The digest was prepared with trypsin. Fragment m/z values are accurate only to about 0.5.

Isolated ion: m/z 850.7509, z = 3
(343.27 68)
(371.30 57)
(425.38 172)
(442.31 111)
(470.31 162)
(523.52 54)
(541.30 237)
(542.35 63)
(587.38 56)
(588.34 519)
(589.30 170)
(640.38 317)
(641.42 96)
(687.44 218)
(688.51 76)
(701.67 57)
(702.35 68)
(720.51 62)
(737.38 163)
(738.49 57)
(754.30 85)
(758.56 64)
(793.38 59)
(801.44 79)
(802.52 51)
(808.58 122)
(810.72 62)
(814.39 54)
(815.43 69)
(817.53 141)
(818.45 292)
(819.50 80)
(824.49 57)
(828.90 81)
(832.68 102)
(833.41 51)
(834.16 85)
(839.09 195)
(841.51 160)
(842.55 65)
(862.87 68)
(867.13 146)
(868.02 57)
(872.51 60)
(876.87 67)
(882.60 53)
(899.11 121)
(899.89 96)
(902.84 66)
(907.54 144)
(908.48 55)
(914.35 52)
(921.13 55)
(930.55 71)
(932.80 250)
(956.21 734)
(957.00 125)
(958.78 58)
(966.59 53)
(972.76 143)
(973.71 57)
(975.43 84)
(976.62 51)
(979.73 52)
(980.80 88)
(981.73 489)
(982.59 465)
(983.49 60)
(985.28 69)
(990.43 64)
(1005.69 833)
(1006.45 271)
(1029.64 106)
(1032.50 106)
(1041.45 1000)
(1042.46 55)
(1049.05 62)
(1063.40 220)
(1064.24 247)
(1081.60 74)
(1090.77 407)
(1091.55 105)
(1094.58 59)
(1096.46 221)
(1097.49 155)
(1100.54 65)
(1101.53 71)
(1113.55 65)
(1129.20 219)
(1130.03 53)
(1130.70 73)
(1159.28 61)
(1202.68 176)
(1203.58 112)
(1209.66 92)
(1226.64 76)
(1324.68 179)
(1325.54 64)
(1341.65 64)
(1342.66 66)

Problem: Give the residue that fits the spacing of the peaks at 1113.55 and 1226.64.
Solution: The distance between the peaks is 113.09, which fits the residue mass of leucine or isoleucine (L/I), 113.08.

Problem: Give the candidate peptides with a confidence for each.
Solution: GVDVVAVNDPFIDLDYMVYMFK, 99%

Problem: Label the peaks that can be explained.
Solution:
m/z 425.38: y(3)
m/z 588.34: y(4)
m/z 687.44: y(5)
m/z 818.45: y(6)
m/z 1096.46: y(8)
m/z 1209.66: y(9)
m/z 1324.68: y(10)
m/z 899.11: y(14) 2+
m/z 956.21: y(15) 2+
m/z 1005.69: y(16) 2+
m/z 1041.45: y(17) 2+
m/z 1090.77: y(18) 2+
m/z 371.30: b(4)
m/z 470.31: b(5)
m/z 541.30: b(6)
m/z 640.38: b(7)
m/z 966.59: b(10)
m/z 1113.55: b(11)
m/z 1226.64: b(12)
m/z 1341.65: b(13)
m/z 867.13: b(16) 2+
m/z 932.80: b(17) 2+
m/z 1129.20: b(20) 2+
m/z 1202.68: b(21) 2+
m/z 801.44: y(6)-NH3
m/z 737.38: b(8)-NH3
m/z 343.27: a(4)
m/z 442.31: a(5)
m/z 841.51: y(13) 2+ or a(9)
m/z 981.73: b(18) 2+ or y(7)
m/z 542.35: b(6) isotope
m/z 589.30: y(4) isotope
m/z 641.42: b(7) isotope
m/z 688.51: y(5) isotope
m/z 738.49: b(8)-NH3 isotope
m/z 802.52: y(6)-NH3 isotope
m/z 819.50: y(6) isotope
m/z 1097.49: y(8) isotope
m/z 1325.54: y(10) isotope
m/z 1342.66: b(13) isotope